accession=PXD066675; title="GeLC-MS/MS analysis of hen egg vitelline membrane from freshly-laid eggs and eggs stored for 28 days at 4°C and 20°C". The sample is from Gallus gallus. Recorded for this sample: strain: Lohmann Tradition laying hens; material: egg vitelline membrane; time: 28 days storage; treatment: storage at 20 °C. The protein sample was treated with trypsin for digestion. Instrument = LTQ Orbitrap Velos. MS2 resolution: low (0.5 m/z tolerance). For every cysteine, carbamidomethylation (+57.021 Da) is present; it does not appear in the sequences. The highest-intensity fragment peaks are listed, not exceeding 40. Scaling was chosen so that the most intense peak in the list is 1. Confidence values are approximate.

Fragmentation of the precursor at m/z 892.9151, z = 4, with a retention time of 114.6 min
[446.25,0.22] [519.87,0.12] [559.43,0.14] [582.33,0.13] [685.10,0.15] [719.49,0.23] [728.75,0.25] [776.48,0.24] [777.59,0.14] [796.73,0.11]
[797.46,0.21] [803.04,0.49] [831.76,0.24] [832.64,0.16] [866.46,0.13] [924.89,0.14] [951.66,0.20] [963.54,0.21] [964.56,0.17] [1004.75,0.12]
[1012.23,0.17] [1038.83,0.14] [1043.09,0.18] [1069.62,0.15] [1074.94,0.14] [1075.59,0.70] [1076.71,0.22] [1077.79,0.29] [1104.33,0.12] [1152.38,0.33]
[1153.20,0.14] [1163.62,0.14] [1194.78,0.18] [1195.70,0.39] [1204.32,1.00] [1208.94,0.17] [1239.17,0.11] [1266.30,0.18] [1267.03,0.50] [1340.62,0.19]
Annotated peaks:
803.04: y22^3
1152.38: b22^2
776.48: y7
719.49: y6
446.25: y4
963.54: b9
1266.30: b24^2
1194.78: y22-18^2
1208.94: b23^2
924.89: y16^2
559.43: y5
1163.62: b11
777.59: y7 13C
519.87: y9^2
Match: LFVDSCVAALSPDGDSSPHYAIIDFN[Deamidated]GCLVDGR (high)
Modified residues: deamidation on N26
Theoretical neutral mass: 3567.6286 Da
Error: +0.7 ppm
Matched intensity: 32%
Backbone bonds with an ion: 10 of 32
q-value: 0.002
Protein match: Zona pellucida sperm-binding protein 3 (ZP3, P79762)